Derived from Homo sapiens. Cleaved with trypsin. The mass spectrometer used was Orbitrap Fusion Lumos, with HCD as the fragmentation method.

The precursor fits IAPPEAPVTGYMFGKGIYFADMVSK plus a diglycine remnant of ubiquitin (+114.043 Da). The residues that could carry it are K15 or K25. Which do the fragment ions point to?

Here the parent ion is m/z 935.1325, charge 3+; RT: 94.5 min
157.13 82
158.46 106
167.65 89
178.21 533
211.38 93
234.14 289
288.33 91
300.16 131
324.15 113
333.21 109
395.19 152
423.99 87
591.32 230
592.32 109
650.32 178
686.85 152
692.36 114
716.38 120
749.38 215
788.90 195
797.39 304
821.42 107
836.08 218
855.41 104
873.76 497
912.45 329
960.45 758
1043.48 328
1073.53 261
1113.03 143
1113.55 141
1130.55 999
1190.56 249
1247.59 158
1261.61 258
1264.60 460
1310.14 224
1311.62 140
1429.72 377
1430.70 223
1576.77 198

Ion evidence (y7 at 797.39, y8 at 960.45 and y10 at 1130.55) fits K15, not K25. The modification is placed on K15, which gives IAPPEAPVTGYMFGK(gg)GIYFADMVSK.

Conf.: 0.99
Fragment assignments: {"y10": 1130.55, "y8": 960.45, "y23(3+)": 873.76, "y12": 1429.72, "y7": 797.39, "y2": 234.14, "y9": 1073.53, "y22(2+)": 1261.61, "y23(2+)": 1310.14, "y13": 1576.77, "y13(2+)": 788.90, "y6": 650.32, "y11(2+)": 686.85, "internal APPE": 395.19, "internal GK(gg)": 300.16, "internal PPE": 324.15, "y3": 333.21, "a2": 157.13}